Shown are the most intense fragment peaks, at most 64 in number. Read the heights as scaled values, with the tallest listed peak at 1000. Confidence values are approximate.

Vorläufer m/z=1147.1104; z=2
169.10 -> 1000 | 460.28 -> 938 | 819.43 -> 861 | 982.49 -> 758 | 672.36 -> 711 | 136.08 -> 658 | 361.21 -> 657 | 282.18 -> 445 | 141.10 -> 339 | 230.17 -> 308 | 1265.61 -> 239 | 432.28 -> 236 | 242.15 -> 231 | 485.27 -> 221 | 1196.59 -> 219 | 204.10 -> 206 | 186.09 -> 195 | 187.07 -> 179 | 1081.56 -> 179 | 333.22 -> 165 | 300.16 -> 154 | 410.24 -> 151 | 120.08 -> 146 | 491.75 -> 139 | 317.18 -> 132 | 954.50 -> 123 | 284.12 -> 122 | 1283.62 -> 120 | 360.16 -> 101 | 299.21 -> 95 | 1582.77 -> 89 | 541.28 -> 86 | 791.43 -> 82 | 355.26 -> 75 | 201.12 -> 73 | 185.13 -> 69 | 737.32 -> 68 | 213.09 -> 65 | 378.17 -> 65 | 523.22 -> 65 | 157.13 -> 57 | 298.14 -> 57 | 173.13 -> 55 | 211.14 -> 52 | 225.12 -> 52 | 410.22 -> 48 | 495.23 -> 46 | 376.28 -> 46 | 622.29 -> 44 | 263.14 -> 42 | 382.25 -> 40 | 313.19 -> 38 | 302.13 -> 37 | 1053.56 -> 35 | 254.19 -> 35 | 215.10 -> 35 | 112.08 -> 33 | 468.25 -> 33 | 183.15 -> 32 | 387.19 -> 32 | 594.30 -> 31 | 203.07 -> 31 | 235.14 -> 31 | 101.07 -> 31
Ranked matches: {"(tmt)-MVPDFYVDSIADLLPALQG": "99%"}
Mods: a TMT 6/10/11-plex tag on the N-terminus
Error: +6.4 ppm
Share of listed intensity explained: 93%
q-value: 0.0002
Protein match: Glycerol-3-phosphate phosphatase (Pgp, Q8CHP8)
Protein positions: 303-321
Species: Mus musculus
Neutral mass: 2292.206 Da
Fragment ions:
  101.07 immonium Q
  120.08 immonium F
  136.08 immonium Y
  141.10 int(PA-28)
  157.13 int(IA-28)
  169.10 int(PA)
  173.13 int(SI-28)
  183.15 int(LP-28)
  185.13 int(IA)
  186.09 y2-18
  187.07 y2-17
  201.12 int(SI)
  203.07 int(DS)
  204.10 y2
  211.14 int(LP)
  213.09 int(PD)
  215.10 int(VD)
  230.17 whole tag
  235.14 int(YV-28)
  242.15 int(LQ)
  263.14 int(YV)
  282.18 int(LPA)
  284.12 int(VDS-18)
  300.16 y3-17
  302.13 int(VDS)
  313.19 int(ALQ)
  317.18 y3
  333.22 a1
  360.16 int(PDF)
  361.21 b1
  378.17 int(YVD)
  387.19 int(DSIA)
  410.24 int(PALQ)
  432.28 a2
  460.28 b2
  468.25 y5-17
  485.27 y5
  523.22 int(PDFY)
  622.29 int(PDFYV)
  672.36 b4
  737.32 int(PDFYVD)
  791.43 a5
  819.43 b5
  954.50 a6
  982.49 b6
  1053.56 a7
  1081.56 b7
  1196.59 b8
  1265.61 b9-18
  1283.62 b9
  1582.77 b12

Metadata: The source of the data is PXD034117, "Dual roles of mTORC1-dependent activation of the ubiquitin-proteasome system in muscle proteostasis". Sampled organism(s): Mus musculus. Recorded for this sample: material: skeletal muscle. The peptides come from proteins digested with trypsin. Acquired on Q Exactive HF.